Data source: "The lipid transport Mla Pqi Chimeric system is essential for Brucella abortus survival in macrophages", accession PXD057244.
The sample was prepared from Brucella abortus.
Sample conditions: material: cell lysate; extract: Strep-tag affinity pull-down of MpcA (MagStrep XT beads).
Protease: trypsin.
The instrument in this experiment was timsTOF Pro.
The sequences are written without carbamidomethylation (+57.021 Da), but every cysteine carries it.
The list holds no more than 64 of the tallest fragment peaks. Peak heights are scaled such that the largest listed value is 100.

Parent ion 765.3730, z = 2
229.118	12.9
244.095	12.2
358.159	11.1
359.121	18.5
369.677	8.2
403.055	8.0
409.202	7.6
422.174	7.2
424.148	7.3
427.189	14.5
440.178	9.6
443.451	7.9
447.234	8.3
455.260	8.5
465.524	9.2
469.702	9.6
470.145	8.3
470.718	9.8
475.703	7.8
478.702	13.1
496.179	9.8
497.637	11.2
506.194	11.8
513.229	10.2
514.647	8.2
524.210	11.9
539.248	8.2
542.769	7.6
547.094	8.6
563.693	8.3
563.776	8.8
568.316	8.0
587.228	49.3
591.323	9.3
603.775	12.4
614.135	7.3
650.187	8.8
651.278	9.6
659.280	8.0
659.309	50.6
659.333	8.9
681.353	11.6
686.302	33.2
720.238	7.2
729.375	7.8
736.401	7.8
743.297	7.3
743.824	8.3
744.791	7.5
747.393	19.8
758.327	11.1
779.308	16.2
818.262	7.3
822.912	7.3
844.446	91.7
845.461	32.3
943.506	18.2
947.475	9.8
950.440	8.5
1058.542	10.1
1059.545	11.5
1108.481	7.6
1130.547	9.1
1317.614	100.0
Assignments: 747.393 y5, 844.446 y6, 943.506 y7, 1058.542 y8, 229.118 b2, 358.159 b3, 587.228 b5, 686.302 b6, 729.375 y5-H2O, 359.121 int. END, 1059.545 y8 13C
First choice: VEENDVPSWLWR, probability 0.99
Theoretical neutral mass: 1528.7310 Da
Mass error: +0.3 ppm
Matched intensity: 31%
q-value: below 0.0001
Protein match: Vitamin B12-dependent ribonucleotide reductase (BruAb1_1048, Q57D87)
Protein positions: 75-86
Organism: Brucella abortus
Precursor neutral mass: 1528.731 Da